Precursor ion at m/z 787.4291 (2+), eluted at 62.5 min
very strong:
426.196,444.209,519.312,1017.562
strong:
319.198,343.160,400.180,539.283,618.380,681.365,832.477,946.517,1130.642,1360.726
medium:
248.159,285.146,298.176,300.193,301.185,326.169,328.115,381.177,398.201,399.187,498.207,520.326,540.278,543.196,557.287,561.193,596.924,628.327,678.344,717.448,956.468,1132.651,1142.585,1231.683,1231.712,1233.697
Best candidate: [+57.0215]-GVETIANDVVSLATK - medium
Neutral mass: 1572.844 Da
Peak labels:
248.159,y2+
319.198,y3+
519.312,y5+
618.380,y6+
717.448,y7+
832.477,y8+
946.517,y9+
1017.562,y10+
1130.642,y11+
1231.683,y12+
1360.726,y13+
343.160,b3+
444.209,b4+
557.287,b5+
628.327,b6+
956.468,b9+
1142.585,b11+
301.185,y3-H2O+
426.196,b4-H2O+
539.283,b5-H2O+
300.193,internal VSL
400.180,internal ANDV

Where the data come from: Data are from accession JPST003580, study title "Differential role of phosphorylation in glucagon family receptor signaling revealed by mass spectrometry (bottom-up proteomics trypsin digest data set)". The sample was obtained from Homo sapiens. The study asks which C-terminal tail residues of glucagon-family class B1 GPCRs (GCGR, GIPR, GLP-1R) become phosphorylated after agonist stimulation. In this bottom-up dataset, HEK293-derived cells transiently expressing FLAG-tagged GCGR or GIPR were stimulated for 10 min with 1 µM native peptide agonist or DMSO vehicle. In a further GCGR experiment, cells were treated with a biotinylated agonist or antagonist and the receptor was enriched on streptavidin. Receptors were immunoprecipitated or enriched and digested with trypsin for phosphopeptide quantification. Experimental condition: strain: FreeStyle 293-F; material: cells; treatment: vehicle (DMSO); time: 10 min. Protein digestion was performed with trypsin.